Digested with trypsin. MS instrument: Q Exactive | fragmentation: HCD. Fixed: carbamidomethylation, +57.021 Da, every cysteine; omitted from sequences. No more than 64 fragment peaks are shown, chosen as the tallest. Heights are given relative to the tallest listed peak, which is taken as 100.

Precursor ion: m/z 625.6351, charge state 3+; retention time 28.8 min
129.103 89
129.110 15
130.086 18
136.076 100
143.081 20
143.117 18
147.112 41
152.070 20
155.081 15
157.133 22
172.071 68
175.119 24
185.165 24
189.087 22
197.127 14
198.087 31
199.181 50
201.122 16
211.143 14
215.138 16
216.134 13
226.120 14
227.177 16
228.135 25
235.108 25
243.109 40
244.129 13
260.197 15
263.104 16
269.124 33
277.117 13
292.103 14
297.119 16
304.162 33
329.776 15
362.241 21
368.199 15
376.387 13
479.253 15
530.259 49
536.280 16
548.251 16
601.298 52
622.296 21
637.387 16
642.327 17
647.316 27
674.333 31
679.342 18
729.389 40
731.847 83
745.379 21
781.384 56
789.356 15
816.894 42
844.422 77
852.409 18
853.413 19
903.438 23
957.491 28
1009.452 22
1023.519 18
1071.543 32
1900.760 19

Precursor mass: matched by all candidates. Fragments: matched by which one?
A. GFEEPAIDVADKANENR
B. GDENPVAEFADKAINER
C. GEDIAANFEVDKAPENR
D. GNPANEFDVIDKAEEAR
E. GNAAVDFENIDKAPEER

(E)
Per candidate, the matched b and y ions number 1 for A, 2 for B, 1 for C, 4 for D and 17 for E.

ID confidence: secure, 99%
Fragment annotation: internal-AA = 143.081, b2 = 172.071, y1 = 175.119, internal-DK-CO = 216.134, internal-NI = 228.135, internal-DF-CO = 235.108, b3 = 243.109, internal-DK = 244.129, internal-DF = 263.104, internal-FE = 277.117, b4-NH3 = 297.119, y2 = 304.162, y8++ = 479.253, y4 = 530.259, y9++ = 536.280, y5 = 601.298, y11++ = 674.333, y6 = 729.389, y12++ = 731.847, y13++ = 781.384, y14++ = 816.894, y7 = 844.422, y15++ = 852.409, y8 = 957.491, y9 = 1071.543